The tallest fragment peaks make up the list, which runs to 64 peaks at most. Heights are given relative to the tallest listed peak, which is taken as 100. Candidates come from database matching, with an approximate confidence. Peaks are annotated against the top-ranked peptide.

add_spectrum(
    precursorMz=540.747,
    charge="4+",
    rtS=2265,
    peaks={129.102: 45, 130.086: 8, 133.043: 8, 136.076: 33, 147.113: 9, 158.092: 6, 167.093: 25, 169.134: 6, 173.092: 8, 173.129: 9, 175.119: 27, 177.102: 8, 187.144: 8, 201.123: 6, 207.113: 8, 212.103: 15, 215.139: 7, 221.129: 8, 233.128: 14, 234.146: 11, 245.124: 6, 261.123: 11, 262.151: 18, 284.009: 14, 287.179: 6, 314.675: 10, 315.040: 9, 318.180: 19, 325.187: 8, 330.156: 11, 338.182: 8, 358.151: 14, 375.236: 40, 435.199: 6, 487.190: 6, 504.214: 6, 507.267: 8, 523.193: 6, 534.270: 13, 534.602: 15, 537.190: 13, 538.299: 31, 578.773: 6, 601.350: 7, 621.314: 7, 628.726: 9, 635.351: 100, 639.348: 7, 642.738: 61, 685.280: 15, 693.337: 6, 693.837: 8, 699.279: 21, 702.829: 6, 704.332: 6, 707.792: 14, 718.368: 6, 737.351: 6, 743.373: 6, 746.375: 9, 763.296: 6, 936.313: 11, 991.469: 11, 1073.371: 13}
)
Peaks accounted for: 133.043 (immonium C(cam)); 136.076 (immonium Y); 158.092 (y1-NH3); 167.093 (a1); 173.129 (int. LS-CO); 175.119 (y1); 201.123 (int. LS); 212.103 (int. PN); 233.128 (int. PY-CO); 245.124 (y2-NH3); 261.123 (int. PY); 262.151 (y2); 318.180 (y5^2); 325.187 (int. PNL); 330.156 (a2); 358.151 (b2); 375.236 (y3); 487.190 (b3); 537.190 (b8^2); 538.299 (y4); 635.351 (y5); 642.738 (b10^2); 699.279 (b11^2); 746.375 (y6-NH3); 936.313 (b7); 1073.371 (b8)
Sequences that fit:
#1 [+57.0215]-HYEC[+57.0215]SSDHPNLQPYLSR: 55%
#2 H[+57.0215]YEC[+57.0215]SSDHPNLQPYLSR: 20%

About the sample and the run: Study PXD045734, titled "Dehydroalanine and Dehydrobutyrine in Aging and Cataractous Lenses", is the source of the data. The sample was sourced from Homo sapiens. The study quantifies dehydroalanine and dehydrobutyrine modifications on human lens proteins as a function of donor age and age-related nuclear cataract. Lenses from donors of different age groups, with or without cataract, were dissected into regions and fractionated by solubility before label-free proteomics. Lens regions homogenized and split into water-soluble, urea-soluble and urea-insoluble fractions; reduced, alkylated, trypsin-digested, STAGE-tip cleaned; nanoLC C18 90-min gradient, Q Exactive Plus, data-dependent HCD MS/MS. Recorded for this sample: material: lens fiber cells; extract: urea-insoluble fraction; lens region: outer nucleus. Proteolysis was carried out with trypsin. For these spectra the fragmentation method was HCD.